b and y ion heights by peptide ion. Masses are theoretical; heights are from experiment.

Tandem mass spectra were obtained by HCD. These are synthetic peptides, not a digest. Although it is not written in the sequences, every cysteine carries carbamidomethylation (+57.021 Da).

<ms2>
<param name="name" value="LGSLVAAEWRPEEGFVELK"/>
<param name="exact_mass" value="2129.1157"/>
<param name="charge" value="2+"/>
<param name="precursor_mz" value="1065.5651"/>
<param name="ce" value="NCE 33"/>
<mass_to_charge>258.145 147.113 371.229 260.197 171.113 1518.759 1660.833 1389.716 389.239 1083.595 1589.796 1047.536 488.308 470.297 692.398 1203.637 1642.822 1759.901 1741.891 541.334 1870.933 741.414</mass_to_charge>
<int>10000 8281 7998 7725 2832 2639 2301 1765 1754 1337 1259 1201 1147 1000 878 811 757 696 651 635 496 491</int>
<assignment>"b3" "y1" "b4" "y2" "b2" "y12" "y14" "y11" "y3" "b10" "y13" "y9" "y4" "b5" "y6" "y10" "b15" "y15" "b16" "b6" "b17" "b8"</assignment>
</ms2>

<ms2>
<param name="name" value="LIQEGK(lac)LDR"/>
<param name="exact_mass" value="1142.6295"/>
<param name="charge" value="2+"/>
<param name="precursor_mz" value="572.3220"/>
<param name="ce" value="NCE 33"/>
<mass_to_charge>917.469 789.410 660.367 175.119 403.230 227.175 290.146 1030.553 603.346 355.234 330.687 459.238 484.277 515.780 302.177 969.525</mass_to_charge>
<int>10000 5396 4646 2386 2203 1300 1208 917 544 471 381 308 139 101 81 79</int>
<assignment>"y7" "y6" "y5" "y1" "y3" "b2" "y2" "y8" "y4" "b3" "y5²⁺" "y7²⁺" "b4" "y8²⁺" "y4²⁺" "b8"</assignment>
</ms2>

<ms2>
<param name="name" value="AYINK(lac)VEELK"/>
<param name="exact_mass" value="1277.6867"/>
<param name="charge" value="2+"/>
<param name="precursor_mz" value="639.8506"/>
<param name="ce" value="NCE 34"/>
<mass_to_charge>931.509 235.108 1044.594 617.350 817.467 518.282 260.197 147.113 389.239 348.192 466.258 662.351 1207.657 522.800 381.213 462.235</mass_to_charge>
<int>10000 6870 6016 4099 3291 3259 2172 1597 1260 560 398 375 293 284 250 217</int>
<assignment>"y7" "b2" "y8" "y5" "y6" "y4" "y2" "y1" "y3" "b3" "y7²⁺" "b5" "y9" "y8²⁺" "b6²⁺" "b4"</assignment>
</ms2>

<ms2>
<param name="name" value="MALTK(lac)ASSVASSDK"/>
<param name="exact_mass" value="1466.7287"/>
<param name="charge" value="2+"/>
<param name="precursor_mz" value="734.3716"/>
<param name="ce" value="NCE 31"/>
<mass_to_charge>851.411 1152.574 147.113 203.085 780.373 1051.527 693.341 507.241 436.204 316.169 417.217 576.791 1265.658 606.309 349.172 526.267 481.255 1119.571 603.805 390.690 426.209 1336.695</mass_to_charge>
<int>10000 8755 7915 6699 5073 3560 3430 3047 1884 1830 1732 1455 1030 997 753 725 578 574 223 159 123 113</int>
<assignment>"y9" "y11" "y1" "b2" "y8" "y10" "y7" "y5" "y4" "b3" "b4" "y11²⁺" "y12" "y6" "y3" "y10²⁺" "b9²⁺" "b11" "b12²⁺" "y8²⁺" "y9²⁺" "y13"</assignment>
</ms2>

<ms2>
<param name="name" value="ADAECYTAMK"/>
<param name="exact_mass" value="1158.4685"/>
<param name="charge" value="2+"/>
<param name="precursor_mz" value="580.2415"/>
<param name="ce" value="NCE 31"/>
<mass_to_charge>187.071 773.332 147.113 973.412 902.375 450.238 349.190 613.301 258.108 387.170 278.153 1088.439 487.210 811.293 544.723 710.245</mass_to_charge>
<int>10000 9019 8198 4285 4160 3760 3662 3291 3037 2134 2006 921 606 183 136 21</int>
<assignment>"b2" "y6" "y1" "y8" "y7" "y4" "y3" "y5" "b3" "y6²⁺" "y2" "y9" "y8²⁺" "b7" "y9²⁺" "b6"</assignment>
</ms2>

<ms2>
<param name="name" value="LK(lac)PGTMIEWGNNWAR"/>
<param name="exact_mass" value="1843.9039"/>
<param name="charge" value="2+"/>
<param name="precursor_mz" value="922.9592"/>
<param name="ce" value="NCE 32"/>
<mass_to_charge>1531.711 1032.465 314.207 903.422 717.343 766.359 1145.549 175.119 1276.589 246.156 546.278 1377.637 432.235 660.321 700.370 468.282 689.322 813.454 452.215 593.302 866.417 800.385 650.324 516.736 942.496</mass_to_charge>
<int>10000 6592 6514 4753 4121 3879 2817 1974 1727 1366 811 795 580 520 249 222 216 210 197 164 126 110 74 42 37</int>
<assignment>"y13" "y8" "b2" "y7" "y6" "y13²⁺" "y9" "y1" "y10" "y2" "y4" "y11" "y3" "y5" "b6" "b4" "y11²⁺" "b7" "y7²⁺" "b10²⁺" "y14²⁺" "b13²⁺" "b11²⁺" "y8²⁺" "b8"</assignment>
</ms2>

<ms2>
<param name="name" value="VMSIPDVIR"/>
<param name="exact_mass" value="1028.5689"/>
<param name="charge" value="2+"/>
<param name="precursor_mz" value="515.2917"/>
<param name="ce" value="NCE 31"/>
<mass_to_charge>799.467 599.351 231.116 175.119 318.148 387.271 930.508 300.179 712.435 288.203 356.721 502.298 251.653 431.232 465.758</mass_to_charge>
<int>10000 9521 3115 3103 2133 1896 1405 1334 998 612 378 218 78 52 44</int>
<assignment>"y7" "y5" "b2" "y1" "b3" "y3" "y8" "y5²⁺" "y6" "y2" "y6²⁺" "y4" "y4²⁺" "b4" "y8²⁺"</assignment>
</ms2>

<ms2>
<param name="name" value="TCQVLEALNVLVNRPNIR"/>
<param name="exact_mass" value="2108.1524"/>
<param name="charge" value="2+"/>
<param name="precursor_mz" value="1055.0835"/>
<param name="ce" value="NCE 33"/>
<mass_to_charge>390.144 499.299 175.119 489.213 689.917 262.086 924.544 602.297 1610.868 1378.828 1128.572 802.376 288.203 1194.707 731.339 1307.791 1507.870 1620.954 981.595 860.515 1004.560 769.443 810.981 915.460 1080.664 1935.048 655.400 654.399 754.439 597.857 1821.964 1720.023 868.511</mass_to_charge>
<int>10000 9673 8955 6748 6396 5771 2825 2676 2002 1945 1914 1844 1824 1771 1498 1476 1443 1263 1238 1122 1030 1002 911 838 791 771 739 709 709 699 646 579 524</int>
<assignment>"b3" "y4" "y1" "b4" "y12²⁺" "b2" "y16²⁺" "b5" "b14" "y12" "b10" "b7" "y2" "y10" "b6" "y11" "y13" "y14" "y8" "y15²⁺" "y17²⁺" "y6" "y14²⁺" "b8" "y9" "b17" "y5" "y11²⁺" "y13²⁺" "y10²⁺" "b16" "y15" "y7"</assignment>
</ms2>

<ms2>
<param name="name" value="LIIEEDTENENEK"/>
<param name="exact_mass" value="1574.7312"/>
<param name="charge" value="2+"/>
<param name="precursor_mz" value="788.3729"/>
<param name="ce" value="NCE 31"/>
<mass_to_charge>227.175 1349.570 1107.444 1236.486 978.401 863.374 633.284 390.198 147.113 340.259 762.326 519.241 276.155 675.289 469.302 618.747 598.345 554.225 713.372 1462.654 489.704 814.419 1057.505</mass_to_charge>
<int>10000 4138 3428 3181 2474 1440 1312 1268 1198 1042 816 814 681 342 298 123 118 114 92 72 48 40 13</int>
<assignment>"b2" "y11" "y9" "y10" "y8" "y7" "y5" "y3" "y1" "b3" "y6" "y4" "y2" "y11²⁺" "b4" "y10²⁺" "b5" "y9²⁺" "b6" "y12" "y8²⁺" "b7" "b9"</assignment>
</ms2>

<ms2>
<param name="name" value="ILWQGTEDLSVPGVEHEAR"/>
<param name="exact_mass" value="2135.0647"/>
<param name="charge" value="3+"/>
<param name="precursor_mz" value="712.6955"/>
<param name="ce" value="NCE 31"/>
<mass_to_charge>894.443 447.725 1080.543 512.258 227.175 993.511 641.300 246.156 175.119 797.390 943.452 399.199 798.387 497.259 375.199 413.255 828.425 597.317 955.456 1595.766 740.369 598.335 1308.654 1193.627 541.313 321.154 862.416 1056.536 769.876 1011.998 719.352 540.775 1143.568 1437.697 370.688 699.382 256.632</mass_to_charge>
<int>10000 4897 1234 1202 1141 929 856 826 753 681 668 557 540 479 445 401 362 331 259 247 215 215 202 200 194 151 143 137 97 94 73 64 57 44 39 31 29</int>
<assignment>"y8" "y8²⁺" "y10" "y4" "b2" "y9" "y5" "y2" "y1" "y7" "b8" "y7²⁺" "y15²⁺" "y9²⁺" "y3" "b3" "b7" "y11²⁺" "y17²⁺" "y15" "y6" "b5" "y12" "y11" "b4" "y5²⁺" "y16²⁺" "b9" "y14²⁺" "y18²⁺" "y13²⁺" "y10²⁺" "b10" "y13" "y6²⁺" "b6" "y4²⁺"</assignment>
</ms2>

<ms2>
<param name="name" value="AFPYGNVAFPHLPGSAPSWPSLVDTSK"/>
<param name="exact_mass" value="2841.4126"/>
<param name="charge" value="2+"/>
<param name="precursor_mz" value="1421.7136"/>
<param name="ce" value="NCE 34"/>
<mass_to_charge>846.457 1528.764 450.219 1216.621 549.288 1314.663 1201.579 1032.536 335.193 1875.960 749.362 147.113 1431.711 1287.658 967.467 234.145 820.399 1778.907</mass_to_charge>
<int>10000 4663 4241 3191 2563 2452 2302 2097 2029 1581 1462 1343 1292 1196 1163 1068 951 832</int>
<assignment>"y8" "y15" "y4" "y11" "y5" "b12" "b11" "y9" "y3" "y18" "b7" "y1" "y14" "y12" "b9" "y2" "b8" "y17"</assignment>
</ms2>